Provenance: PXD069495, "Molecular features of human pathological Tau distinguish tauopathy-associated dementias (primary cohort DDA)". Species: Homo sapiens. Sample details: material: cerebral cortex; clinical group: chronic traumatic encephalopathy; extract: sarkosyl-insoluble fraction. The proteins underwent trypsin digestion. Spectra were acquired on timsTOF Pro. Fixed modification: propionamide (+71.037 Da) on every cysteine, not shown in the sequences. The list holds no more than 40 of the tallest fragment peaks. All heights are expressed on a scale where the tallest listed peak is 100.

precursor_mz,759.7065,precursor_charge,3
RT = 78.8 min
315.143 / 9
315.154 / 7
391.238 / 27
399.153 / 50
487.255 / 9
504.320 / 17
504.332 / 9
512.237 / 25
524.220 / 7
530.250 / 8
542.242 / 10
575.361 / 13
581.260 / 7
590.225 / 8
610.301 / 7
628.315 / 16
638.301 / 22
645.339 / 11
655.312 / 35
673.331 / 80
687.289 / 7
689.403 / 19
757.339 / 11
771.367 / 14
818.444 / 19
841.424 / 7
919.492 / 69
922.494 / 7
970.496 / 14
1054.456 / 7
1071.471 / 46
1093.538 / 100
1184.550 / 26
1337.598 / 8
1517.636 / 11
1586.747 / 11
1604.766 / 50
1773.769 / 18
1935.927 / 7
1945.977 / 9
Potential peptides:
#1 WQASSLPADDLCTENAIMLK (99%)
Elemental formula: C98H157N25O33S2; Calculated mass: 2276.0817 Da; Mass error: +7.0 ppm; Intensity explained: 78%; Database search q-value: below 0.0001; Protein: Cytoplasmic dynein 1 heavy chain 1 (DYNC1H1, Q14204); Neutral mass: 2276.098 Da; Order taken from the database: W1-Q2, A3-L6, P7-A8, M18-K20
Fragment matches:
y3	391.24
y4	504.32
y5	575.36
y6	689.40
y7	818.44
y8	919.49
y9	1093.54
y14	1604.77
b2	315.14
b6	673.33
b8	841.42
b10	1071.47
b11	1184.55
b16	1773.77
y14-H2O	1586.75
b5-H2O	542.24
b6-H2O	655.31
b10-NH3	1054.46
a6	645.34
internal PADD	399.15
internal PADDL	512.24